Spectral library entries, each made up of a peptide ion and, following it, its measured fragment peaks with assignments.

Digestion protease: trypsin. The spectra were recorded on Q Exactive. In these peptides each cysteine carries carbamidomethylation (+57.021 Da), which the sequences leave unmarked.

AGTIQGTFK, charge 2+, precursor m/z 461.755
<peaks>
101.070 , 38 a2
102.056 , 18
110.072 , 22
112.113 , 5
113.072 , 16
120.082 , 84 imm. F
129.103 , 100 y1-18
130.066 , 25
130.087 , 53 y1-17
131.118 , 8
136.076 , 53
141.066 , 10 internal GT-18
147.113 , 67 y1
158.093 , 4
159.077 , 12 internal GT
167.057 , 6
168.076 , 4
169.134 , 40
173.129 , 31
175.119 , 11
184.108 , 22
185.093 , 3
187.145 , 57 internal TI-28
195.113 , 3
197.129 , 13 internal TI-18
201.124 , 7
207.113 , 3
212.103 , 26 b3-18
215.139 , 6 internal TI
221.129 , 5
222.126 , 1
223.110 , 3
225.124 , 3
226.156 , 33
230.114 , 26 b3
239.115 , 2
240.135 , 5
242.151 , 12 internal IQ
246.124 , 10
247.108 , 5
248.160 , 11
251.106 , 3
253.096 , 2
254.150 , 9
257.125 , 32
260.140 , 4
266.162 , 3
269.124 , 20 internal QGT-18
270.108 , 5
274.119 , 4
276.171 , 9 y2-18
284.172 , 4
287.136 , 15 internal QGT
288.136 , 3
294.182 , 45 y2
297.193 , 49
299.175 , 4 internal IQG
309.155 , 5
316.805 , 2
317.176 , 6
325.188 , 6 b4-18
341.018 , 5
343.201 , 2 b4
344.161 , 2
352.159 , 4
359.030 , 49
371.170 , 16
377.217 , 3 y3-18
382.211 , 4
395.230 , 18 y3
408.188 , 5
416.192 , 8
434.240 , 13 y4-18
443.238 , 6
452.252 , 68 y4
522.231 , 3
527.255 , 4
544.287 , 4
545.275 , 14
562.299 , 31 y5-18
563.287 , 86 y5-17
580.311 , 67 y5
609.266 , 9
611.393 , 5
630.285 , 6
687.344 , 3
693.395 , 52 y6
706.328 , 3
722.357 , 3
724.480 , 5
778.846 , 3
794.441 , 12 y7
833.449 , 28 y8-18
838.237 , 3
851.466 , 11 y8
</peaks>
Assignment confidence: confident, 99%

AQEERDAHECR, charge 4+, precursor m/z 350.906
<peaks>
101.060 , 8
110.072 , 100 imm. H
112.087 , 10 imm. R-17
122.175 , 5
149.024 , 7
160.814 , 7
175.119 , 13 y1
192.077 , 5
203.958 , 5
209.105 , 7 internal AH
283.119 , 6
318.124 , 8 y2-17
335.151 , 38 y2
337.149 , 3
411.689 , 8
438.185 , 11
441.813 , 5
446.185 , 5 y3-18
464.194 , 60 y3
530.218 , 8 internal EERD
601.252 , 52 y4
641.251 , 43
672.289 , 19 y5
712.296 , 9 b6-17
724.886 , 8
1183.663 , 11
</peaks>
Assignment confidence: confident, 99%

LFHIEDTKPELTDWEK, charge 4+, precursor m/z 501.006
<peaks>
102.055 , 13 imm. E
110.072 , 52 imm. H
115.087 , 2
120.081 , 31 imm. F
129.102 , 100 y1-18
130.065 , 23
130.086 , 19 y1-17
132.081 , 3
136.076 , 10
138.066 , 3
147.113 , 23 y1
155.081 , 2
159.078 , 2
159.092 , 34 imm. W
166.061 , 13
170.095 , 2
173.129 , 2
175.119 , 5
185.129 , 2
187.089 , 3
187.107 , 3
189.088 , 3
195.113 , 4
199.108 , 13
201.123 , 2
212.119 , 9
212.139 , 3
215.139 , 5
223.154 , 16
225.123 , 2
227.103 , 22
230.150 , 5
233.165 , 9 a2
240.134 , 5
243.134 , 4
251.150 , 12
257.140 , 13
268.108 , 21
274.119 , 5
276.156 , 11 y2
285.134 , 78
302.115 , 4
307.829 , 2
316.129 , 3
340.188 , 7 internal PEL
358.163 , 3 internal IED
378.926 , 3
380.207 , 5 b3-18
398.173 , 2
398.219 , 55 b3
398.856 , 3
403.160 , 3 internal TDW
405.218 , 3
447.229 , 4
462.234 , 23 y3
495.222 , 8 internal HIED
515.280 , 28
556.263 , 6 internal PELTD
573.297 , 3 y9^2+
577.261 , 19 y4
642.287 , 4
678.309 , 14 y5
725.335 , 4
791.396 , 6 y6
802.898 , 3
898.487 , 4
920.434 , 4 y7
1017.500 , 40 y8
1018.480 , 22
</peaks>
Assignment confidence: confident, 99%

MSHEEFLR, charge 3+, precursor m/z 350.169
<peaks>
102.053 , 16
104.054 , 51 imm. M
110.072 , 79 imm. H
112.087 , 4 imm. R-17
115.087 , 7
116.071 , 9
120.081 , 79 imm. F
122.071 , 5
129.103 , 23
130.086 , 11
136.076 , 14
147.113 , 18
149.024 , 13
150.067 , 5
152.082 , 12
155.118 , 4
158.093 , 14 y1-17
162.066 , 4
166.061 , 5
167.093 , 14
169.134 , 2
173.128 , 3
175.120 , 86 y1
179.093 , 19
181.097 , 3
183.114 , 6
185.166 , 2
190.062 , 6
191.675 , 2
195.089 , 6
197.104 , 20 internal SH-28
199.181 , 2
200.140 , 3
201.125 , 5
207.088 , 22 internal SH-18
208.072 , 19
225.099 , 79 internal SH
231.097 , 3 internal EE-28
233.165 , 8
235.083 , 3
239.113 , 3 internal HE-28
244.166 , 12
259.092 , 6 internal EE
261.158 , 2
267.109 , 5 internal HE
271.177 , 17 y2-17
277.119 , 4 internal EF
288.204 , 47 y2
298.178 , 5
304.138 , 2
311.219 , 9
320.127 , 5
323.125 , 3
336.134 , 3 internal SHE-18
354.141 , 6 internal SHE
400.234 , 3
406.158 , 4
418.245 , 5 y3-17
435.274 , 35 y3
443.219 , 4
443.279 , 6
459.234 , 4
532.344 , 3
546.302 , 8 y4-18
564.315 , 32 y4
675.350 , 16 y5-18
693.358 , 100 y5
703.342 , 5
752.177 , 3
773.515 , 3
830.417 , 47 y6
838.813 , 3
997.230 , 4
</peaks>
Assignment confidence: confident, 99%